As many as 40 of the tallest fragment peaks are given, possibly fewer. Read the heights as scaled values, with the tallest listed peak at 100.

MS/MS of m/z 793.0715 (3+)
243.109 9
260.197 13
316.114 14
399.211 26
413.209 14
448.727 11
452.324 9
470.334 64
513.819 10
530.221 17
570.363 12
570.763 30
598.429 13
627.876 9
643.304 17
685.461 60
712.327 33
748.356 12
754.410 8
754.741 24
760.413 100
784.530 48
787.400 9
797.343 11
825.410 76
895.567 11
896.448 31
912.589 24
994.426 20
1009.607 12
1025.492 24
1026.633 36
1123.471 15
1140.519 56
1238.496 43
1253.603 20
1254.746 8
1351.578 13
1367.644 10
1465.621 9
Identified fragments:
mz,ion
260.197,y2
470.334,y4
598.429,y5
685.461,y6
784.530,y7
912.589,y8
1026.633,y9
513.819,y9++
570.363,y10++
1254.746,y11
627.876,y11++
530.221,b4
643.304,b5
994.426,b8
1123.471,b9
1238.496,b10
1351.578,b11
1465.621,b12
797.343,b13++
452.324,y4-H2O
895.567,y8-NH3
1009.607,y9-NH3
712.327,b6-H3PO4
825.410,b7-H3PO4
413.209,b7-H3PO4++
896.448,b8-H3PO4
448.727,b8-H3PO4++
1025.492,b9-H3PO4
1140.519,b10-H3PO4
570.763,b10-H3PO4++
1253.603,b11-H3PO4
1367.644,b12-H3PO4
748.356,b13-H3PO4++
760.413,precursor-H3PO4+++
787.400,precursor-NH3+++
243.109,NQ internal
316.114,AED internal
Interpretation: (ac)-SREDLS(ph)IAEDLNQVSKPLLK (99%)
PTMs: acetylation on the N-terminus and phosphorylation on S6
Elemental formula: C99H170N27O38P
Bond coverage: 12 of 19

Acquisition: The study's record names Saccharomyces cerevisiae and Homo sapiens. Conditions of this sample: extract: phosphopeptides (Fe(III)-IMAC enrichment). Spectra were acquired on Orbitrap Fusion Lumos.